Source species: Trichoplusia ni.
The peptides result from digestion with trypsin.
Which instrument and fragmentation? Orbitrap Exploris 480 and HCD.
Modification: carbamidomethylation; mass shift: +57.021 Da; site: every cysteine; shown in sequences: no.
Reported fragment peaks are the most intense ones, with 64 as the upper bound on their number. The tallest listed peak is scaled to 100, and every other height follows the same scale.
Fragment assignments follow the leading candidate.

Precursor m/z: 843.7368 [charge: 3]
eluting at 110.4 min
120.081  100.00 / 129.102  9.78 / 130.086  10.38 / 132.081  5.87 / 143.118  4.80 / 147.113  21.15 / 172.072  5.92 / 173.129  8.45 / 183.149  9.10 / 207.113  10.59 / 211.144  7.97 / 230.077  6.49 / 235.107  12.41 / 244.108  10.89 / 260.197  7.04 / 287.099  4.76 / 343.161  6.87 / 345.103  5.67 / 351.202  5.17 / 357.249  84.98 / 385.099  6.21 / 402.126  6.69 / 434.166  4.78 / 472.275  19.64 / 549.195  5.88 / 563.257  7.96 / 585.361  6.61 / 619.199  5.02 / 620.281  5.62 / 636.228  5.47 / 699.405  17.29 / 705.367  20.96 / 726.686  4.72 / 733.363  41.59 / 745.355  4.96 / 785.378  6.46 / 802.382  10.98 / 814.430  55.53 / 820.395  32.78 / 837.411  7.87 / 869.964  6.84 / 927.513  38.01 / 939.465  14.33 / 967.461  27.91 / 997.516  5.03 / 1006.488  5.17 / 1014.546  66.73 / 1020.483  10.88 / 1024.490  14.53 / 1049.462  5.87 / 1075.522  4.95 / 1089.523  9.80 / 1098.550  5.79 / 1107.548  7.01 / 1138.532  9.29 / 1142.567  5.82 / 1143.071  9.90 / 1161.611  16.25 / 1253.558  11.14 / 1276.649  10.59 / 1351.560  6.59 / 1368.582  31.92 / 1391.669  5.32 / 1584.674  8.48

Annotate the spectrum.
imm F at 120.081 | y1-H2O at 129.102 | y1-NH3 at 130.086 | y1 at 147.113 | int. GN at 172.072 | int. PL-CO at 183.149 | int. FS-CO at 207.113 | int. PL at 211.144 | int. ND at 230.077 | int. FS at 235.107 | y2 at 260.197 | int. GND at 287.099 | int. IDN at 343.161 | int. NDD at 345.103 | y3 at 357.249 | int. GNDD at 402.126 | int. FGND at 434.166 | y4 at 472.275 | b5 at 563.257 | y5 at 585.361 | b6 at 620.281 | y6 at 699.405 | a7 at 705.367 | b7 at 733.363 | b8-H2O at 802.382 | y7 at 814.430 | b8 at 820.395 | y8 at 927.513 | a9 at 939.465 | b9 at 967.461 | y9-NH3 at 997.516 | y9 at 1014.546 | b10 at 1024.490 | b11 at 1138.532 | y10 at 1161.611 | b12 at 1253.558 | y11 at 1276.649 | b13-NH3 at 1351.560 | b13 at 1368.582 | y12 at 1391.669 | b15-H2O at 1584.674

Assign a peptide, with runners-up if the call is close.
DGFSRGISFGNDDFSIDNLDPLK
Match confidence: very strong

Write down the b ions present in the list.
b5, b6, b7, b8, b9, b10, b11, b12 and b13.

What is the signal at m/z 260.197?
Peak m/z 260.197 -> y2: the last 2 residues (LK), charge 1+.